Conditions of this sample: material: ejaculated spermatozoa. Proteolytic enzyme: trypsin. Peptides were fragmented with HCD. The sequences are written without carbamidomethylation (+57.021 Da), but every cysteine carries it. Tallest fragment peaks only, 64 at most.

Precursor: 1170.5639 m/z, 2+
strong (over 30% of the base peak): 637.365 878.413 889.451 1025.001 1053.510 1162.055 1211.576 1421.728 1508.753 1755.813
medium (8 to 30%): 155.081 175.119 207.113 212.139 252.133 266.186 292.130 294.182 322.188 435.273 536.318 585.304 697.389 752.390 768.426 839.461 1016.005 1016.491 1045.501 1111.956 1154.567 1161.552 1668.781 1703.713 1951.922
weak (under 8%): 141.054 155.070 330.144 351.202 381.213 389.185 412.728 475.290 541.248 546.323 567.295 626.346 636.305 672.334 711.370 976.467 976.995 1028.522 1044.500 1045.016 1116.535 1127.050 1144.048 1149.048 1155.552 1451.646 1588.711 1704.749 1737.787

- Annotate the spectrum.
  175.119 -> y1, 322.188 -> y2, 435.273 -> y3, 536.318 -> y4, 637.365 -> y5, 752.390 -> y6, 889.451 -> y7, 1154.567 -> y9, 1211.576 -> y10, 1421.728 -> y12, 711.370 -> y12++, 1508.753 -> y13, 1668.781 -> y14, 1755.813 -> y15, 878.413 -> y15++, 1951.922 -> y17, 976.467 -> y17++, 1025.001 -> y18++, 1053.510 -> y19++, 1127.050 -> y20++, 292.130 -> b3, 389.185 -> b4, 585.304 -> b6, 672.334 -> b7, 1451.646 -> b14, 1588.711 -> b15, 1737.787 -> y15-H2O, 1016.005 -> y18-H2O++, 1016.491 -> y18-NH3++, 1044.500 -> y19-H2O++, 1045.016 -> y19-NH3++, 567.295 -> b6-H2O, 207.113 -> a2, 1161.552 -> precursor-H2O++, 1162.055 -> precursor-NH3++, 155.081 -> int(GP), 252.133 -> int(GPP), 294.182 -> int(PPV), 351.202 -> int(GPPV), 381.213 -> int(PPVS)

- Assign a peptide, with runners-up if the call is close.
  1. SFGPPVSCSPLGQHHDTTLFR 99%

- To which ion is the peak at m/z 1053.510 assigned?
  The ion at m/z 1053.510 is y19++, corresponding to the last 19 residues (GPPVSCSPLGQHHDTTLFR), charge 2+.

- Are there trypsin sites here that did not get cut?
  None were missed.

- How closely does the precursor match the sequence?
  The theoretical m/z is 1170.5631, which gives an error of +0.7 ppm.